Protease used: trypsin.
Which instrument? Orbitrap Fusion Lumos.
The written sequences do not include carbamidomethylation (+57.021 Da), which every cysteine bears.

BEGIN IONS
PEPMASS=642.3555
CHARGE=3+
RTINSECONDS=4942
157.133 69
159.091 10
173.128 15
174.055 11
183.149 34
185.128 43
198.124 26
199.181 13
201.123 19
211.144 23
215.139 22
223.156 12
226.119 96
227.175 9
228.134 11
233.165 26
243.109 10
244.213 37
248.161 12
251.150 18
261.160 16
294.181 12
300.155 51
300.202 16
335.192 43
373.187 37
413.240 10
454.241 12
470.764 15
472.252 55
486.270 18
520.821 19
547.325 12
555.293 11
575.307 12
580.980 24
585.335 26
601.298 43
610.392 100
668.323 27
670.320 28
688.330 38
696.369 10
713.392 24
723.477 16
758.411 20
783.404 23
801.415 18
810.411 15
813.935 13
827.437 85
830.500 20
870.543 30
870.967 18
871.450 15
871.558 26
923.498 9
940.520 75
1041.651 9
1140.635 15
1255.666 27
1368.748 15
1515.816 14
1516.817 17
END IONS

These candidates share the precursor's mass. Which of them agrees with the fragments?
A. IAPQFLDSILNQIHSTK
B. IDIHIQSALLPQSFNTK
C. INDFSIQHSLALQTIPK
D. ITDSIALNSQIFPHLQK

Candidate A, IAPQFLDSILNQIHSTK.

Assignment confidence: near certain, 99%
Interpreted peaks:
mz,ion
827.437,y7+
940.520,y8+
157.133,a2+
472.252,y4+
335.192,y3+
185.128,b2+
601.298,internal PQFLD
688.330,internal PQFLDS
373.187,internal PQF
1255.666,y11+
585.335,y5+
580.980,y15+++
713.392,y6+
758.411,y13++
870.967,y15++
486.270,internal PQFL
1516.817,y13+ 13C
470.764,y8++
810.411,y7-NH3+
1368.748,y12+
1140.635,y10+
1515.816,y13+
813.935,y14-NH3++
248.161,y2+
454.241,y4-H2O+
696.369,y6-NH3+
923.498,y8-NH3+